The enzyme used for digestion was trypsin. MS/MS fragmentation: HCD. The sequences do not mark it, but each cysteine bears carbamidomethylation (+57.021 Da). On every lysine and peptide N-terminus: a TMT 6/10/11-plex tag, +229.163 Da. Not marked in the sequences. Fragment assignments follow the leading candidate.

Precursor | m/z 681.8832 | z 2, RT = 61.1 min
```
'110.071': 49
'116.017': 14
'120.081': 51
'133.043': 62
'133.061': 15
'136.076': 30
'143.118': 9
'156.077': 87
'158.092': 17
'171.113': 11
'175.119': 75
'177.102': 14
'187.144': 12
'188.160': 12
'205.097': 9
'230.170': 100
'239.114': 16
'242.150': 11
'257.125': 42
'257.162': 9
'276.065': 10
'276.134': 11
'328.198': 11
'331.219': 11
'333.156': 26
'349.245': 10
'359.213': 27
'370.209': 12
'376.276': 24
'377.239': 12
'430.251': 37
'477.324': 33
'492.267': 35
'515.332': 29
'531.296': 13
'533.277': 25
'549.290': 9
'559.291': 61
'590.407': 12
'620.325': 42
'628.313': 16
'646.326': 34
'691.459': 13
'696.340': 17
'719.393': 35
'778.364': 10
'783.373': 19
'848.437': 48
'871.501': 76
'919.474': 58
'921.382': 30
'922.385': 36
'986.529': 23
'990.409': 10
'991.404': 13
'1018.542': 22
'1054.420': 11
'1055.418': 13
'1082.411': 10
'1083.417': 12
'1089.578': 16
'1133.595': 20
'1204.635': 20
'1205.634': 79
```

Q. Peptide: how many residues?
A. 11 residues.

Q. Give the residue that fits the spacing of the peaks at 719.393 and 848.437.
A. Spacing 129.044 -> glutamate (E), residue mass 129.043.

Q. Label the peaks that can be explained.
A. {"y1": 175.12, "y5": 515.33, "y9": 871.50, "y10": 986.53, "b1": 377.24, "b2": 492.27, "b3": 549.29, "b4": 620.33, "b5": 719.39, "b6": 848.44, "b7": 919.47, "b8": 1018.54, "b9": 1089.58, "y1-17": 158.09, "y2-17": 257.16, "y3-17": 328.20, "a1": 349.25, "internal-AVA": 242.15, "immonium F": 120.08, "cleaved tag": 230.17}

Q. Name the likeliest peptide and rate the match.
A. FDGAVEAVAVR (99%)

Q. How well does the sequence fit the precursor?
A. Calculated m/z: 681.8826; error: +0.9 ppm.

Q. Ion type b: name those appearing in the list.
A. b1, b2, b3, b4, b5, b6, b7, b8 and b9.

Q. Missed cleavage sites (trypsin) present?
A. Missed cleavages: none.

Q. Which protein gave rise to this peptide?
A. Mannosyl-oligosaccharide 1,2-alpha-mannosidase IB (MAN1A2, O60476), residues 512 to 522.